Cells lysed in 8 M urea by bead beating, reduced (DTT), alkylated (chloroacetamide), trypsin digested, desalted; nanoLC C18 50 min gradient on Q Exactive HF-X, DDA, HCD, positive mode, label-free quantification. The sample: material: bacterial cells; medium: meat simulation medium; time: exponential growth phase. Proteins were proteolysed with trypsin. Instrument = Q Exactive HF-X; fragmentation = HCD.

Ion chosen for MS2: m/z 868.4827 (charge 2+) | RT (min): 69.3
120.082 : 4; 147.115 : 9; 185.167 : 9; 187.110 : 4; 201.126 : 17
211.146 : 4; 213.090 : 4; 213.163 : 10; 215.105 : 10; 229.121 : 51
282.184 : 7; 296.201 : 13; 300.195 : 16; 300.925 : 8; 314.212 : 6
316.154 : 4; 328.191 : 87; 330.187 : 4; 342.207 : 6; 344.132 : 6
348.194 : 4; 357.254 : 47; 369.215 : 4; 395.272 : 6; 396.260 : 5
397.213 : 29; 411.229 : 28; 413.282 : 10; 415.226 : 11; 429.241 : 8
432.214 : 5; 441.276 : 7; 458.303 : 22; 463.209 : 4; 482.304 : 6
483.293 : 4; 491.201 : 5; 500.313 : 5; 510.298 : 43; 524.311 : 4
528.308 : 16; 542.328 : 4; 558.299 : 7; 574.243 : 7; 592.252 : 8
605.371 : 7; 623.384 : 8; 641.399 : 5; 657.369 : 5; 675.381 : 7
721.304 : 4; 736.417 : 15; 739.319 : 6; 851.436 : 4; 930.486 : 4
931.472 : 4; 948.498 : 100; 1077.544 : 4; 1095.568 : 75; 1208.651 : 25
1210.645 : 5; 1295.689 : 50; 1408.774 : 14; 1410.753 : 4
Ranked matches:
- IDVLSLFPDMFTPLK | firm, 99%
Molecular formula: C83H130N16O22S; Calculated mass: 1734.9266 Da; Precursor error: +13.9 ppm; Cleavages seen: 12 of 14; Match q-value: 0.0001; Neutral mass: 1734.951 Da
Identified fragments:
- 120.082: immonium F
- 147.115: y1
- 185.167: internal VL-CO
- 187.110: internal DV-CO
- 201.126: a2
- 211.146: internal PL
- 213.090: internal PD
- 213.163: internal VL
- 215.105: internal DV
- 229.121: b2
- 296.201: internal LSL-H2O
- 300.195: a3
- 314.212: internal LSL
- 328.191: b3
- 330.187: internal SLF-H2O
- 344.132: internal PDM
- 348.194: internal SLF
- 357.254: y3
- 413.282: a4
- 415.226: internal DVLS
- 441.276: b4
- 458.303: y4
- 491.201: internal FPDM
- 500.313: a5
- 510.298: b5-H2O
- 528.308: b5
- 592.252: internal PDMFT
- 605.371: y5
- 623.384: b6-H2O
- 641.399: b6
- 736.417: y6
- 851.436: y7
- 930.486: y8-H2O
- 931.472: y8-NH3
- 948.498: y8
- 1095.568: y9
- 1208.651: y10
- 1295.689: y11
- 1408.774: y12